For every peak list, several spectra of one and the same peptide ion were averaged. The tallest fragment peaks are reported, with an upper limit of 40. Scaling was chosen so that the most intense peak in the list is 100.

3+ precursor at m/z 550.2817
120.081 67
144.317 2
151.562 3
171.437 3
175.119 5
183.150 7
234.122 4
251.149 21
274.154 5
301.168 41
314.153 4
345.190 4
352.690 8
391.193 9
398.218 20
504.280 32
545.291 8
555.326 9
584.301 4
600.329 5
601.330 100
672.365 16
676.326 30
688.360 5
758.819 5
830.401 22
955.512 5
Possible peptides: {"LHFFMPGFAPLTDR": 0.99}
Stretches of unproven order: L1-H2, P6-G7, T12-D13
Assignments: 601.33 [y(5)], 120.08 [imm(F)], 301.17 [y(5)++], 504.28 [y(4)], 676.33 [b(5)], 830.40 [b(7)], 251.15 [b(2)], 398.22 [b(3)], 672.37 [y(6)], 391.19 [y(3)], 545.29 [b(4)], 175.12 [y(1)], 584.30 [y(5)-NH3]

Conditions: The biological source of the sample is Mus musculus. Precursors were fragmented using HCD.